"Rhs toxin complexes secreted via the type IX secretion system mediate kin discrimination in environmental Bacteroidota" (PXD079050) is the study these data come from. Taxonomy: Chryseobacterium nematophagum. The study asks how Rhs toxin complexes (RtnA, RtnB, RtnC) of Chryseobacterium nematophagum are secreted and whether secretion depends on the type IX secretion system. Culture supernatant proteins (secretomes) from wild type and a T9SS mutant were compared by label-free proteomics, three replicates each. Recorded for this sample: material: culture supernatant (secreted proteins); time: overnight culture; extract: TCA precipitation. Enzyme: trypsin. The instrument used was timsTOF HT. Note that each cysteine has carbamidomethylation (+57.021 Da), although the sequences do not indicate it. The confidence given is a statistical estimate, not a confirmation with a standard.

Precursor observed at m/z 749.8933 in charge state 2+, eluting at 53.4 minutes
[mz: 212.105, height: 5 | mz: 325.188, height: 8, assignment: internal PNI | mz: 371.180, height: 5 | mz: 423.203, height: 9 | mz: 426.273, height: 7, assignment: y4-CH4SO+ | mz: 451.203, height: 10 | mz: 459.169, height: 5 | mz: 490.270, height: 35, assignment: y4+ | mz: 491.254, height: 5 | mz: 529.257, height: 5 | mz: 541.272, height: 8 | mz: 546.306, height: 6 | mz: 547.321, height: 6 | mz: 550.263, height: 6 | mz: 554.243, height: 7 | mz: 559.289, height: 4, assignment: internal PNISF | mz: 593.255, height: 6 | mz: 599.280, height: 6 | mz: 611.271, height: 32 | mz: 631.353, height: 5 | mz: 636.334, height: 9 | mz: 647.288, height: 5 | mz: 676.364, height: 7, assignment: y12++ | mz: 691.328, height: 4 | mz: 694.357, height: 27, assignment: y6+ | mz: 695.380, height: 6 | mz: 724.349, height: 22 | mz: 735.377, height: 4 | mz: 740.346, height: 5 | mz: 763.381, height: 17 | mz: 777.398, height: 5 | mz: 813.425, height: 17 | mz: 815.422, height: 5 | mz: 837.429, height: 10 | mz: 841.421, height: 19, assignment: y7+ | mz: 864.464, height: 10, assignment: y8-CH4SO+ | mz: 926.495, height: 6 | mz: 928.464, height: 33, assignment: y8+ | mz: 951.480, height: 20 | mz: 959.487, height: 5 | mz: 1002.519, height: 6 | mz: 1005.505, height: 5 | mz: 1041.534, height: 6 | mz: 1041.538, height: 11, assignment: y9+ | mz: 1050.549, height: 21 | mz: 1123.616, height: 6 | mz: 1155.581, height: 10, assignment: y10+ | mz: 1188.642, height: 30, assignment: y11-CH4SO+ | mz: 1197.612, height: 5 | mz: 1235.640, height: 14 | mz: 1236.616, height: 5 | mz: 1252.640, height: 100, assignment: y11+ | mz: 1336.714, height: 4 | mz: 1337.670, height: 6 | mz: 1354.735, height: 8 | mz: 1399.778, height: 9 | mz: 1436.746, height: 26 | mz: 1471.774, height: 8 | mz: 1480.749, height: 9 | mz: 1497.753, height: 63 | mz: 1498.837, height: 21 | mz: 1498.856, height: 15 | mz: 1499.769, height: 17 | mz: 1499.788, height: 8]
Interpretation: FVPNISFGFPVM(ox)K
Match probability: 99%
Calculated mass: 1497.7690 Da | Intensity explained: 36% | Backbone bonds with an ion: 8 of 12 | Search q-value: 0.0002 | Protein match: Ribulose-phosphate 3-epimerase (rpe, A0A3M7LD02) | Measured neutral mass: 1497.772 Da | Order taken from the database: G8-F9, P10-K13
Probably co-isolated: VM(ox)GFVNILSFDDK, charge 2, m/z 750.88; its peaks: b4+ 451.203, y6+ 724.349, b7+ 777.398, y7+ 837.429, y8+ 951.480, y9+ 1050.549, y10+ 1197.612